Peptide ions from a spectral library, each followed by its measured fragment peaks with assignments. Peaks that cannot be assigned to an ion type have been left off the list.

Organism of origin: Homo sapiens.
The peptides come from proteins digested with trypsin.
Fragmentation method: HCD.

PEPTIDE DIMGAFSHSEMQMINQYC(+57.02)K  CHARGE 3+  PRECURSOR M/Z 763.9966
101.072[6.5] <imm(Q)>,
104.053[22.8] <imm(M)>,
110.072[9.6] <imm(H)>,
120.081[31.9] <imm(F)>,
129.103[12.6] <y1-H2O>,
130.087[5.6] <y1-NH3>,
136.076[21.2] <imm(Y)>,
147.113[10.7] <y1>,
201.124[100.0] <a2>,
225.099[4.4] <internal SH>,
229.119[33.3] <b2>,
243.109[4.1] <internal NQ>,
260.107[6.8] <internal MQ>,
307.144[18.4] <y2>,
360.158[4.4] <b3>,
470.207[11.2] <y3>,
581.239[3.6] <y4-NH3>,
598.266[5.1] <y4>,
695.282[3.9] <y5-NH3>,
712.309[25.2] <y5>,
784.839[4.4] <y12(2+)>,
825.393[11.8] <y6>,
956.434[10.8] <y7>,
965.917[10.6] <y16(2+)>,
1031.438[13.1] <y17(2+)>,
1075.451[5.2] <b10>,
1084.489[3.8] <y8>,
1206.492[3.5] <b11>,
1215.532[3.6] <y9>,
1334.562[4.0] <b12>,
1431.610[5.7] <y11>
Est. probability: 0.99

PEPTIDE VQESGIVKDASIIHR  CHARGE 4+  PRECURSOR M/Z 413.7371
102.056[12.3] <imm(E)>,
110.072[31.5] <imm(H)>,
156.594[7.9] <y2(2+)>,
175.120[51.1] <y1>,
211.109[14.9] <b2-NH3>,
213.137[6.9] <y3(2+)>,
228.136[21.9] <b2>,
258.147[14.7] <internal SGI>,
295.152[6.1] <y2-NH3>,
312.180[73.2] <y2>,
402.200[6.8] <internal KDAS>,
425.265[100.0] <y3>,
470.278[24.4] <y8(2+)>,
519.806[14.3] <y9(2+)>,
520.307[16.0] <y9(2+) 13C>,
538.350[23.7] <y4>,
604.862[15.3] <y11(2+)>,
625.379[23.0] <y5>,
648.379[17.2] <y12(2+)>,
811.449[56.0] <y7>
Est. probability: 0.99